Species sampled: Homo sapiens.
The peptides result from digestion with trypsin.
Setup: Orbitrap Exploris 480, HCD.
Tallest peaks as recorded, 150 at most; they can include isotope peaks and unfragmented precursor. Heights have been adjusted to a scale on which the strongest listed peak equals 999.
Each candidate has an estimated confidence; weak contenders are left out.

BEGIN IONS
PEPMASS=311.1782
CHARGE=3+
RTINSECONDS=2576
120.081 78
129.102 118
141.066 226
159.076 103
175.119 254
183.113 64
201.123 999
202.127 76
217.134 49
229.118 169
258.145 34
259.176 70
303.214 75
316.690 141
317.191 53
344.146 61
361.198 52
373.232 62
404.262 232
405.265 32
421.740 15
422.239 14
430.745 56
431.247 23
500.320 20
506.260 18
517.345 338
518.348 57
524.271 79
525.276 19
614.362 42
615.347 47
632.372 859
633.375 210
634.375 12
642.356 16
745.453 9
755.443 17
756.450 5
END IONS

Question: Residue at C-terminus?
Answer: R (arginine).

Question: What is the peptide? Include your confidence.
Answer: ADIDLTKR
Probability correct: 0.95

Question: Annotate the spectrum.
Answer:
159.08 → a2
175.12 → y1
201.12 → internal-DI-CO
202.13 → internal-DI-CO isotope
229.12 → internal-DI
259.18 → y4++
303.21 → y2
316.69 → y5++
317.19 → y5++ isotope
344.15 → internal-DID
373.23 → y6++
404.26 → y3
405.27 → y3 isotope
421.74 → y7-H2O++
422.24 → y7-H2O++ isotope
430.75 → y7++
431.25 → y7++ isotope
500.32 → y4-NH3
517.35 → y4
518.35 → y4 isotope
614.36 → y5-H2O
615.35 → y5-NH3
632.37 → y5
633.38 → y5 isotope
634.38 → y5 2nd isotope
745.45 → y6

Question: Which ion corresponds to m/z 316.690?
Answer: The peak at m/z 316.690 is the ion y5++, which here means the last 5 residues (DLTKR), charge 2+.

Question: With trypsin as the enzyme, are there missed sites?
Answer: Missed cleavages: 1; C-terminal to K7.